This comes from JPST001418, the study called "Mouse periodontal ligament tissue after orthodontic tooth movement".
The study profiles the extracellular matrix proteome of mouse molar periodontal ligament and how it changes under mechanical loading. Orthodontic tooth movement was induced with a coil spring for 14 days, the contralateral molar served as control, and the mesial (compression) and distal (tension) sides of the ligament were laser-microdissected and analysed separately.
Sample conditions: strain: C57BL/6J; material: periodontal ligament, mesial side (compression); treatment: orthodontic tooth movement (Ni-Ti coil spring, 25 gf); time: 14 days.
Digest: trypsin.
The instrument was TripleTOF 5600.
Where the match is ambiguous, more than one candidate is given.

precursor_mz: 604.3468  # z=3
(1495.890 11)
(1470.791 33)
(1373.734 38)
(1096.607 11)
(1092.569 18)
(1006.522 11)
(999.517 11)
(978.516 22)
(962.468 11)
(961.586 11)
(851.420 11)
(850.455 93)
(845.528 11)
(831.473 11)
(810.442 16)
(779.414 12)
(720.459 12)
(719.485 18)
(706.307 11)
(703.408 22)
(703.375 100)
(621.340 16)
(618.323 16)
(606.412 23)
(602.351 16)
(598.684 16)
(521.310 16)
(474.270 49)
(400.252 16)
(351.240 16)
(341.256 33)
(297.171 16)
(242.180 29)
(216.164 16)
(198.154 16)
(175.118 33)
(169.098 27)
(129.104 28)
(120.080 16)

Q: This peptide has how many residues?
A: 16 residues.

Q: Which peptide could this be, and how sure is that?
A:
  LKVPPAINQFTQALDR 99%

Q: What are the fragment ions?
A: {"175.118": "y1+", "474.270": "y4+", "703.375": "y6+", "850.455": "y7+", "978.516": "y8+", "1092.569": "y9+", "1373.734": "y12+", "1470.791": "y13+", "341.256": "b3+", "606.412": "b6+", "719.485": "b7+", "961.586": "b9+", "351.240": "b7-H2O++", "810.442": "b15-NH3++", "169.098": "PA internal", "621.340": "PPAINQ internal", "120.080": "immonium F"}

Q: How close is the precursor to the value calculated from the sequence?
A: Calculation gives m/z 604.3440, hence an error of +4.7 ppm.

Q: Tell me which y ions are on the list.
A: y1, y4, y6, y7, y8, y9, y12 and y13.